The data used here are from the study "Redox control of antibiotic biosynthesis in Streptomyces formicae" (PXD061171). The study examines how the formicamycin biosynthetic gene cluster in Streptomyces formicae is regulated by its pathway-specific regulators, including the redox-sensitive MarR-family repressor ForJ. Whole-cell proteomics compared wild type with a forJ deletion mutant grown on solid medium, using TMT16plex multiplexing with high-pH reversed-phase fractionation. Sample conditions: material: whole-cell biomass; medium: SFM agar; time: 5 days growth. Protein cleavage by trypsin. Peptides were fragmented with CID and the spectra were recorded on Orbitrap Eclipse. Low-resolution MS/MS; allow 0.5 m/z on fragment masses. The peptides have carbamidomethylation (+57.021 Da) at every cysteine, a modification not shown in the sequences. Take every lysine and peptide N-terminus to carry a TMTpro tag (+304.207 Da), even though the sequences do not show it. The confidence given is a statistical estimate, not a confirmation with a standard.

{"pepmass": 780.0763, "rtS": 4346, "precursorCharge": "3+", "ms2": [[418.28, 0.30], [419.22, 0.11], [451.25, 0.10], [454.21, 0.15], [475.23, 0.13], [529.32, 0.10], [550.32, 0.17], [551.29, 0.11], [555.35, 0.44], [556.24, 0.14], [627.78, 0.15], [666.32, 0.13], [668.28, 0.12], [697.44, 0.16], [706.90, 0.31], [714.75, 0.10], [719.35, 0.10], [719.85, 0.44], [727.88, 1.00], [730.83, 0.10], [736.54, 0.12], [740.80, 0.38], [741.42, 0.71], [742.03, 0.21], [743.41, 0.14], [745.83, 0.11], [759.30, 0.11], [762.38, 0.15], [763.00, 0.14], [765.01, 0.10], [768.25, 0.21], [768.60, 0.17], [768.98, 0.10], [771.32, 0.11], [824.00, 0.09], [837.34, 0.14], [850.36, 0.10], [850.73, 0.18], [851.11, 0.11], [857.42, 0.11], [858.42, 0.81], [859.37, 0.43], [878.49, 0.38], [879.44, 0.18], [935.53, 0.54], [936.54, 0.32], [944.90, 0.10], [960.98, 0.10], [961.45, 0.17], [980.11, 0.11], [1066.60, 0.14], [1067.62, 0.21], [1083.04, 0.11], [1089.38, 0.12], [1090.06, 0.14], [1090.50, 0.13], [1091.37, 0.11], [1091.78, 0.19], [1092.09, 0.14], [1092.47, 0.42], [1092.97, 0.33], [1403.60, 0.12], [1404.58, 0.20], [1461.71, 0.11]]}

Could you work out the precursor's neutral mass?
In daltons, 2337.207, from (m/z − 1.00728) × 3.

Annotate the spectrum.
mz,ion
454.21,y4
555.35,y5
668.28,y6
878.49,y8
935.53,y9
1066.60,y10
740.80,y14(2+)
961.45,y19(2+)
418.28,b1
475.23,b2
743.41,b5
858.42,b6
1403.60,b11
730.83,b12(2+)
1083.04,b19(2+)
627.78,b10-18(2+)
419.22,b1 13C
556.24,y5 13C
859.37,b6 13C
879.44,y8 13C
936.54,y9 13C

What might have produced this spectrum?
IGPGNDPTSEMGPLITAAHR
Reliability: 0.99
Alternative assignments: n/a

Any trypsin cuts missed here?
None were missed.